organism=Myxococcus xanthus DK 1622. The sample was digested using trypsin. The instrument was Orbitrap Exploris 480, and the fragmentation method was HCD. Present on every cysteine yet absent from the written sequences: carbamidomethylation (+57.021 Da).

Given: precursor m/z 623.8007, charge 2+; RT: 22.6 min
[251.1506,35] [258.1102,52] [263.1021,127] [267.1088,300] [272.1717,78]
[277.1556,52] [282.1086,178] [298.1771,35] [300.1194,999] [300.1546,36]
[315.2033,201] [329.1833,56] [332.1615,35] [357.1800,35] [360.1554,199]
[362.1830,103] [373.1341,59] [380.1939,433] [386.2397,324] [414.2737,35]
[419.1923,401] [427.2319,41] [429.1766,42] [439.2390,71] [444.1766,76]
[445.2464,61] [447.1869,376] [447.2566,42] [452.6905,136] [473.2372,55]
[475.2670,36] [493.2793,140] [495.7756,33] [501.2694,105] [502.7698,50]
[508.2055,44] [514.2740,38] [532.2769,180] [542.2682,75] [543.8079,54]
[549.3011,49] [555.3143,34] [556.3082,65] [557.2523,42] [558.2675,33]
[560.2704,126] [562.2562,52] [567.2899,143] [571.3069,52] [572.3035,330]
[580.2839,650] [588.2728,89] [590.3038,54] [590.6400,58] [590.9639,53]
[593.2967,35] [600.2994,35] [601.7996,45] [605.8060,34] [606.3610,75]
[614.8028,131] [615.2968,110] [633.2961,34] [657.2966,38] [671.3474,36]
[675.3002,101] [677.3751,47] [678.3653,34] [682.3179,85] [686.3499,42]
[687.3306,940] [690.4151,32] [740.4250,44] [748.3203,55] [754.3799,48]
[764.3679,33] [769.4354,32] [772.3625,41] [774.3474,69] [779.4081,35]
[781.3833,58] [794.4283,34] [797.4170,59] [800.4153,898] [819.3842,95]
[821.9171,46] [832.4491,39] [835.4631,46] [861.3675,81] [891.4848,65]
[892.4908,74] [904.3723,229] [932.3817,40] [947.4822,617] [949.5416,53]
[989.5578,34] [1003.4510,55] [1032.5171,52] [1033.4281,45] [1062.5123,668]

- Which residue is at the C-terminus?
  K, lysine.

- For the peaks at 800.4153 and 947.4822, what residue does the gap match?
  It works out to 147.0669, which fits phenylalanine (F) (residue mass 147.0684).

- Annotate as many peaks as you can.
  258.1102 = int. ADA, 263.1021 = int. DF, 282.1086 = b3-H2O+, 298.1771 = y3-NH3+, 300.1194 = b3+, 300.1546 = int. LDA, 315.2033 = y3+, 360.1554 = int. PDF, 373.1341 = int. DADA, 386.2397 = y4+, 419.1923 = a4+, 429.1766 = b4-H2O+, 447.1869 = b4+, 473.2372 = int. PDFL, 501.2694 = y5+, 532.2769 = a5+, 542.2682 = b5-H2O+, 560.2704 = b5+, 572.3035 = y6+, 580.2839 = y11++, 614.8028 = precursor-H2O++, 657.2966 = b6-H2O+, 675.3002 = b6+, 687.3306 = y7+, 800.4153 = y8+, 861.3675 = b8+, 947.4822 = y9+, 1062.5123 = y10+

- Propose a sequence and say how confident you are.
  SPDFLDADAAPK, 99%

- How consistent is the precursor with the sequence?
  The deviation from the calculated m/z of 623.8011 is -0.7 ppm.

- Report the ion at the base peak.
  Peak m/z 300.1194 -> b3+: the first 3 residues (SPD), charge 1+.

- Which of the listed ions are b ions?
  b3, b4, b5, b6 and b8.